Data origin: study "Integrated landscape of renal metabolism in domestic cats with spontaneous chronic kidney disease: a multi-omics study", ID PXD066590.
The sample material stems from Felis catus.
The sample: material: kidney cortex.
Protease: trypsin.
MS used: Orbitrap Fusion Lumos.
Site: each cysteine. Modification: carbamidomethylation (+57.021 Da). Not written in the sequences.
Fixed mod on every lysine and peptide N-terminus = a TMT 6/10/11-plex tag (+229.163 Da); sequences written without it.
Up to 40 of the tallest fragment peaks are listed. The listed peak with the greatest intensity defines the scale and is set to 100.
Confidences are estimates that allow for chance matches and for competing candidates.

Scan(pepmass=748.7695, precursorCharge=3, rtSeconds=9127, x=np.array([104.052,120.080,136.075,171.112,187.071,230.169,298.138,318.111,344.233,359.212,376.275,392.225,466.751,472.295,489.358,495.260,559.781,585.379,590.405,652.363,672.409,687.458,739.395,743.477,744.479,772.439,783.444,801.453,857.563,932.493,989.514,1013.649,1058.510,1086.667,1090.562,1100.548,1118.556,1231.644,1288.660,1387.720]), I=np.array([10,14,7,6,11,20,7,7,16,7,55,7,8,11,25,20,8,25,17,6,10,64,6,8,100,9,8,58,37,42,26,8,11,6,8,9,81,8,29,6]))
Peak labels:
104.052,immonium M
171.112,int(LG)
187.071,int(GE)
230.169,cleaved tag
318.111,int(EMG)
344.233,y4++
359.212,b1
376.275,y1
472.295,b2
489.358,y2
585.379,b3
590.405,y3
672.409,b4
687.458,y4
744.479,y5
783.444,b5-H2O
801.453,b5
857.563,y6
932.493,b6
989.514,b7
1013.649,y8
1090.562,a8
1100.548,b8-H2O
1118.556,b8
1231.644,b9
1288.660,b10
1387.720,b11
Ranking:
- EIISEMGELGVLGPTIK, firm, 99%
Theoretical neutral mass: 2243.2853 Da; Share of listed intensity explained: 86%; Backbone bonds with an ion: 16 of 16; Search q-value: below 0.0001; Source protein: Glutaryl-CoA dehydrogenase, mitochondrial (GCDH, A0ABI8ARR6); Neutral mass: 2243.287 Da